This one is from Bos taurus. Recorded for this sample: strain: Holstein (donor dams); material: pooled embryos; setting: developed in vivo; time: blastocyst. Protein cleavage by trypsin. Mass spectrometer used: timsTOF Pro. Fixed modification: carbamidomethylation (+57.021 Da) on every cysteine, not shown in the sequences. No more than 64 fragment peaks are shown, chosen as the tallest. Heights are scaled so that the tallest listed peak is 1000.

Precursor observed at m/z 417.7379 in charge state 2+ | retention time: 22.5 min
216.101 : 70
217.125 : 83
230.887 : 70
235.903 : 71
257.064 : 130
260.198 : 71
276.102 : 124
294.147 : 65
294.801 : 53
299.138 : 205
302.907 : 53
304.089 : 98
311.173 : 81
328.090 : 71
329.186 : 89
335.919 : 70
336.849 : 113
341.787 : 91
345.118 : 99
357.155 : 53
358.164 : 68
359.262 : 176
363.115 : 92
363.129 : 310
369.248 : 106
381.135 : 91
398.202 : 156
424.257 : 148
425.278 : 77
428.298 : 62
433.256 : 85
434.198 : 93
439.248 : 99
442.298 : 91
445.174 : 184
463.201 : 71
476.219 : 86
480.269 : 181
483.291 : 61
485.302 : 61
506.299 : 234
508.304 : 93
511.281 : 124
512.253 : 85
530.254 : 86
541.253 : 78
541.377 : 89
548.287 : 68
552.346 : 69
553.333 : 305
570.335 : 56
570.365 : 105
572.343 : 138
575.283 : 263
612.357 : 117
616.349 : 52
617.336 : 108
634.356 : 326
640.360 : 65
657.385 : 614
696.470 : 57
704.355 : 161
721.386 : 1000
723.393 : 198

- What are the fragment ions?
  y2	260.198
y3	359.262
y4	506.299
y5	634.356
y6	721.386
b3	329.186
b4	476.219
b5	575.283
y4-CH4SO	442.298
y5-NH3	617.336
y6-NH3	704.355
b3-H2O	311.173
b5-CH4SO	511.281
int SQM(ox)	363.129

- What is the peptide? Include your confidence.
  LSQM(ox)VLK
Confidence in the match: very high, 98%
Lower-ranked matches: none found

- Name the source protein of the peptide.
  Protein-arginine deiminase (PADI6, A0AAA9TGP5), residues 179 to 185.